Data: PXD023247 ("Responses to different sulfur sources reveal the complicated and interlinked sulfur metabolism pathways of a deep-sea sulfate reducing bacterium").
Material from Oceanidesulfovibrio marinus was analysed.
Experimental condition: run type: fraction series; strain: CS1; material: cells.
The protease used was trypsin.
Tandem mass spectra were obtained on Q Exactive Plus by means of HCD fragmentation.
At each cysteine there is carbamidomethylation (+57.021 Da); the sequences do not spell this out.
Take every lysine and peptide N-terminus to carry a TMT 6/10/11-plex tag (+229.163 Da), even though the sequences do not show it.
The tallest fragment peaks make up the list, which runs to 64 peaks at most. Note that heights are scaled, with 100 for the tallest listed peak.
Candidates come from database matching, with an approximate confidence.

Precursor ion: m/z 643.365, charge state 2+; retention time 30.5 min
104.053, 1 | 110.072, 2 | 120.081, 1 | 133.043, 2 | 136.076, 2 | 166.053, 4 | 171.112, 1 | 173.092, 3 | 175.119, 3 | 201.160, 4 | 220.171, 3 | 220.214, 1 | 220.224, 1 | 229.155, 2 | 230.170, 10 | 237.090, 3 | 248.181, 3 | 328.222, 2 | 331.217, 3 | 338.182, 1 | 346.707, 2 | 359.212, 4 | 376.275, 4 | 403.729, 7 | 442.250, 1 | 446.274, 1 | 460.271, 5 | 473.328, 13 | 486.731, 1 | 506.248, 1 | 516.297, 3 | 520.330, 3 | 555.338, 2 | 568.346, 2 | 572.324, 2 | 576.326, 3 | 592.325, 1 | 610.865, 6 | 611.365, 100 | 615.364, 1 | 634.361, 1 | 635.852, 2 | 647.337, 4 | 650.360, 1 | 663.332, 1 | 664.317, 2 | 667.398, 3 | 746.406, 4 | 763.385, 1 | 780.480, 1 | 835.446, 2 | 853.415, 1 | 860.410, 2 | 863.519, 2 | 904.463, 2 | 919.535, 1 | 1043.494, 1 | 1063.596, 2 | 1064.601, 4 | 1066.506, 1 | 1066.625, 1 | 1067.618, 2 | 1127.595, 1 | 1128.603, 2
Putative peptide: EM(+15.99)LFGSK (fairly high, 90%)
Modifications: oxidation on M2
Formula: C52[13C]8H98N10[15N]2O16S
Theoretical neutral mass: 1284.7154 Da
Matched intensity: 52%
Bonds covered: 5 of 6
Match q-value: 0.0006
From protein: Universal stress protein (DQK91_10555, A0A6P1ZHB9)
Neutral mass: 1284.715 Da
Residues the ladder does not order: G5-S6
Peak identities: 611.365 = parent-CH4SO^2, 230.170 = whole tag, 376.275 = y1, 359.212 = b1, 331.217 = a1, 667.398 = y4, 520.330 = y3, 863.519 = y6-CH4SO, 634.361 = parent-H2O^2, 104.053 = immonium M, 506.248 = b2, 780.480 = y5, 120.081 = immonium F, 442.250 = b2-CH4SO